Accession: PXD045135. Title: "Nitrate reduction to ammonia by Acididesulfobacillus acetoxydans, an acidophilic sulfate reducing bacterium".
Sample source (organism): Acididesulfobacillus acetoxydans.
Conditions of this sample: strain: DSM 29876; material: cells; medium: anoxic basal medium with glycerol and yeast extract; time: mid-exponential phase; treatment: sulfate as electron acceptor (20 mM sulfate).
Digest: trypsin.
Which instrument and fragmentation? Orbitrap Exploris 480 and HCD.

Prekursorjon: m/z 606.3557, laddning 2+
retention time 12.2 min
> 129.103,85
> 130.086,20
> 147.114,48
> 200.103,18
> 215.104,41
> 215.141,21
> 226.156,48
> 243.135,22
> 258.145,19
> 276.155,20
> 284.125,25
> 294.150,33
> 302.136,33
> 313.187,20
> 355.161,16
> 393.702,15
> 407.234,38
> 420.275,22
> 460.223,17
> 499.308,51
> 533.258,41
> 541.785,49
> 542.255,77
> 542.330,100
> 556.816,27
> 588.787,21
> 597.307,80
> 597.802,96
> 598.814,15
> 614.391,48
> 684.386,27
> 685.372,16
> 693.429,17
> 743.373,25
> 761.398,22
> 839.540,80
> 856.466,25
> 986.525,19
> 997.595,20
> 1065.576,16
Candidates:
1) VDSAPKPIKEK (0.99)
Monoisotopic mass: 1210.6921 Da; Error: +3.9 ppm; Share of listed intensity explained: 39%; Bonds covered: 7 of 10; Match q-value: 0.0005; Observed mass: 1210.697 Da; Peptide ends: one end was not made by the enzyme
Marked peaks: y1-H2O (129.103); y7 (839.540); y9^2 (499.308); y5 (614.391); y1 (147.114); b2 (215.104); b3 (302.136); y10^2 (556.816); b3-H2O (284.125); y7^2 (420.275); y2 (276.155); y1-NH3 (130.086); y2-H2O (258.145); internal PKPIKE (693.429); b4-H2O (355.161)